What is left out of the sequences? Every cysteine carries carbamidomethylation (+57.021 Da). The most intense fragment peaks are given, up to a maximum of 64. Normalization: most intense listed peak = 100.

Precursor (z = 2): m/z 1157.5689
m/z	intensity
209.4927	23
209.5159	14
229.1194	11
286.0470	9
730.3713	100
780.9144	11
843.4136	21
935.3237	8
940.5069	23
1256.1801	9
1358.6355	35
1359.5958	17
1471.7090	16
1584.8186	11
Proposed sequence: DIISGDELISDDTPIPSDVQGK
Assignment confidence: 90%
Theoretical neutral mass: 2313.1224 Da; Precursor error: +0.4 ppm; Matched intensity: 70%; Bond coverage: 7 of 21; Protein match: DNA-directed RNA polymerase subunit beta' (rpoC2, B1XHW1); Residues: 1292-1313; Precursor neutral mass: 2313.123 Da; Order not shown by the fragments: D1-I2, I3-E7, S10-T13, P16-K22
Fragment ions: 730.3713 is y_7 | 940.5069 is y_9 | 1358.6355 is y_13 | 1584.8186 is y_15 | 229.1194 is b_2 | 843.4136 is b_8 | 1471.7090 is b_14

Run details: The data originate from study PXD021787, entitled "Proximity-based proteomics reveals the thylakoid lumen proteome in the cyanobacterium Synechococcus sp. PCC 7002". Species in the dataset: Synechococcus sp. and Picosynechococcus sp. PCC 7002. Sample details: strain: PCC 7002; material: cells; medium: A+ medium, 37 °C, continuous light; treatment: biotin-phenol 2.5 mM 30 min then H2O2 10 mM 1 min (APEX2 labelling); extract: streptavidin enrichment of biotinylated proteins, on-bead trypsin digest. Peptides were produced with trypsin as the protease. These spectra were measured on Q Exactive HF-X. Processing: isotope clusters collapsed and converted to charge 1; other peaks left as measured.